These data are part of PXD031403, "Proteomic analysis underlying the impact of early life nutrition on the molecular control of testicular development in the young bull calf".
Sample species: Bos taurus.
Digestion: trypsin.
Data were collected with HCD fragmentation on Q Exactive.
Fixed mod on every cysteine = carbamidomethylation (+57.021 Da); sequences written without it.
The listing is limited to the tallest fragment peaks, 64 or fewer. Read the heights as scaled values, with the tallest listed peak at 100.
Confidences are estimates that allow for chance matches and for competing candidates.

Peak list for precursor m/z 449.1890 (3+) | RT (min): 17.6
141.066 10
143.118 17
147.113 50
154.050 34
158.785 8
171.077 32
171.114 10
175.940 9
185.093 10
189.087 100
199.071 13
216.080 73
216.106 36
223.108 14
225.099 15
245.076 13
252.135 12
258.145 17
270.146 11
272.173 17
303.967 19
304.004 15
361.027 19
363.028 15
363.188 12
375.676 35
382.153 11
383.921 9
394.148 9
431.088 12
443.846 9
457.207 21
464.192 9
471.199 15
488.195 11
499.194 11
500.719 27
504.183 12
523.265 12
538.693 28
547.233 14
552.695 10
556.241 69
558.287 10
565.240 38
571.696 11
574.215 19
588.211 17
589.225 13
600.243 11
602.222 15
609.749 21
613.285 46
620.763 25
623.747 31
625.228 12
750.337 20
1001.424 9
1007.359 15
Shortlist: {"SEESYHYSSEK": "99%"}
Modifications: none; Monoisotopic mass: 1344.5470 Da; Matched intensity: 40%; Bonds covered: 7 of 10; Protein match: Double-stranded RNA-specific adenosine deaminase (ADAR, A0AAA9S255); Organism: Bos taurus; Residues whose order the peaks leave open: S1-E2, Y7-S8, S9-E10
Ion assignments: 189.087 [a(2)], 556.241 [y(9)-H2O(2+)], 147.113 [y(1)], 613.285 [y(5)], 565.240 [y(9)(2+)], 375.676 [y(6)(2+)], 500.719 [y(8)(2+)], 620.763 [y(10)-H2O(2+)], 457.207 [y(7)(2+)], 750.337 [y(6)], 258.145 [y(2)-H2O], 199.071 [b(2)-H2O], 363.188 [y(3)], 464.192 [int YHY]